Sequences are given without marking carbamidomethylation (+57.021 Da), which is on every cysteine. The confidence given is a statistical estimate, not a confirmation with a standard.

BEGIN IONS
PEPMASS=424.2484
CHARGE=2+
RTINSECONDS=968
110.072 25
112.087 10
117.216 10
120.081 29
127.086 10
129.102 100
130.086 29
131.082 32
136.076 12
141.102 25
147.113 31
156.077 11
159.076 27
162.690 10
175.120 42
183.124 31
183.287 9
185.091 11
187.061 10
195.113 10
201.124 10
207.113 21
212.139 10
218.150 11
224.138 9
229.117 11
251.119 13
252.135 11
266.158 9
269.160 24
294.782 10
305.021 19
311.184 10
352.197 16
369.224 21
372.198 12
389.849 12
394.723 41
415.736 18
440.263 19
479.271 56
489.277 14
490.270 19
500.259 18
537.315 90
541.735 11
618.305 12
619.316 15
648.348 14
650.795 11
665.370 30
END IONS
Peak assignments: 175.12 y1, 369.22 y3, 440.26 y4, 537.32 y5, 269.16 y5++, 665.37 y6, 183.12 b1, 311.18 b2, 479.27 b4, 352.20 y3-NH3, 648.35 y6-NH3, 415.74 prec-NH3++, 112.09 imm. R-NH3
Proposed peptide: (+26)-RQPAPPR
How sure: high, 90%
Mods: an acetaldehyde adduct on the N-terminus
Theoretical neutral mass: 846.4824 Da
Precursor error: -0.2 ppm
Share of listed intensity explained: 36%
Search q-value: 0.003
Protein: Large ribosomal subunit protein eL21 (RPL21, P46778)
Position in protein: 130-136
Precursor neutral mass: 846.482 Da

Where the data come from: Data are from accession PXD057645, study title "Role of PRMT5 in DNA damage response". Source species: Homo sapiens. Experimental condition: treatment: untreated. The sample was digested using trypsin. The measurements used Orbitrap Exploris 240 as the mass spectrometer and HCD for fragmentation.